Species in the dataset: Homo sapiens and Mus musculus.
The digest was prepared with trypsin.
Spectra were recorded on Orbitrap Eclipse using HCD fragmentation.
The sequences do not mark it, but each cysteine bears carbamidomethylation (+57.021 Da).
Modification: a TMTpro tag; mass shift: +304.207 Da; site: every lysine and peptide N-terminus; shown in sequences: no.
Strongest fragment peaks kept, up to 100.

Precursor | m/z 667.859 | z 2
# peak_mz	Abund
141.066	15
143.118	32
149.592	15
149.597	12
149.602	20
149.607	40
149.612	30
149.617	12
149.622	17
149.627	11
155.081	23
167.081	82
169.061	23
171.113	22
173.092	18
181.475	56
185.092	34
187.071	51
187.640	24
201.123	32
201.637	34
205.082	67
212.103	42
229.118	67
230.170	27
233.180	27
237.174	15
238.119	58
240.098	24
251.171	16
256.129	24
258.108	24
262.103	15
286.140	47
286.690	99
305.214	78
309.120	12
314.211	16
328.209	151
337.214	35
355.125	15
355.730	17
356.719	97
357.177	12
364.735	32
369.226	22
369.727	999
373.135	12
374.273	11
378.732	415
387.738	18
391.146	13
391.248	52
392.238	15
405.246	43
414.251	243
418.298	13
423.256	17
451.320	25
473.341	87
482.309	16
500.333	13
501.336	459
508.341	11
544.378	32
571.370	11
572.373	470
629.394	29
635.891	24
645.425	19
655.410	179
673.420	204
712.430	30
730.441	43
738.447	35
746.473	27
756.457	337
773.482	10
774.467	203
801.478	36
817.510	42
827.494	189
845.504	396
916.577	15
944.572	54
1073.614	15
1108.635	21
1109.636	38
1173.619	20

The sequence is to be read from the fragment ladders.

With m/z 667.859 and charge 2+, the precursor has a neutral mass of 1333.703 Da.

y ladder as read from the C-terminus, with water plus a proton (19.018) as the base:
y? 205.082: +186.064 = a gap (could be W, or A + D, or E + G, in either order)
y? 262.103: +57.021 = G
y? 391.146: +129.043 = E
Step from the last y ion to MH+: 943.56 = a stretch that the mass alone does not identify

b series (read from the N-terminus; start 1.007, a proton):
b2 501.336: +500.329 = a gap (could be P + V, after taking off the terminal +304.21, in either order)
b3 572.373: +71.037 = A
b4 673.420: +101.047 = T
b5 774.467: +101.047 = T
b6 845.504: +71.037 = A
b7 944.572: +99.068 = V
b8 1073.614: +129.042 = E
Gap from the last b ion to MH+ - H2O: 243.09 = a gap (could be D + Q, or E + N, or G + W, in either order)

Reading, N- to C-terminus: (500.329 Da)ATTAVEG(186.064 Da) (unresolved stretches are given as masses).

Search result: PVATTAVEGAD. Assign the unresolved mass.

[TMTpro]-PV accounts for the 500.329 gap (calc. 500.328).
AD accounts for the 186.064 gap (calc. 186.064).
Total: 1333.705 Da calculated, 1333.703 Da from the precursor.

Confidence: near certain, 99%
Labelled peaks: b3 at 572.373 | b2 at 501.336 | b6 at 845.504 | b5-H2O at 756.457 | b4 at 673.420 | b5 at 774.467 | b6-H2O at 827.494 | b4-H2O at 655.410 | a2 at 473.341 | cleaved tag at 305.214 | y2 at 205.082 | int. VE at 229.118 | b7 at 944.572 | y2-H2O at 187.071 | int. VEG at 286.140 | a6 at 817.510 | int. VA-CO at 143.118 | int. VE-CO at 201.123 | a3 at 544.378 | a5 at 746.473 | int. EGA-H2O at 240.098 | int. EGA at 258.108 | int. AT-H2O at 155.081 | int. VA at 171.113 | a4 at 645.425 | int. AT at 173.092 | y3 at 262.103 | b8 at 1073.614 | a7 at 916.577 | y4 at 391.146 | y4-H2O at 373.135 | int. AVEG at 357.177 | a1 at 374.273